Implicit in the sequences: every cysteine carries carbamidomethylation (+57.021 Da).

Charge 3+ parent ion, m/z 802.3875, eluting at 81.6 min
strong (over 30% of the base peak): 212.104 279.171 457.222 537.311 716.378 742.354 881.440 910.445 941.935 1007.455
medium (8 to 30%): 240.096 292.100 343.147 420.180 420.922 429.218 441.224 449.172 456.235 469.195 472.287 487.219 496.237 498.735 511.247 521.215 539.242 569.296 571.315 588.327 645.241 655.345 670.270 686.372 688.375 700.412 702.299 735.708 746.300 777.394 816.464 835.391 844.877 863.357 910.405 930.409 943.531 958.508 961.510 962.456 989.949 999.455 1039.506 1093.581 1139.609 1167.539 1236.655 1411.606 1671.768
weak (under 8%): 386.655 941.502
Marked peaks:
279.171 → y2
343.147 → internal PNM
457.222 → b4
670.270 → internal PAQEDE
742.354 → b7
910.445 → b9
941.935 → b17++
1007.455 → b18++
1167.539 → b11
1411.606 → b13
1671.768 → b15
Candidate sequences:
* AHTFLGDPAQEDEIFPNMLLF (probable, 90%)
Modifications: none
Calculated mass: 2404.1409 Da
Precursor error: -0.1 ppm
Explained intensity: 30%
Residues the ladder does not order: A1-F4, L5-D7, P8-A9, Q10-E11, D12-E13, I14-F15, P16-N17, L20-F21

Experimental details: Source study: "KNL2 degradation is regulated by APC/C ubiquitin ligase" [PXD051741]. The sample is from Arabidopsis thaliana. Sample details: extract: IgG bead affinity purification, in-gel tryptic digest. Enzyme used for proteolysis: trypsin. Which instrument? maXis.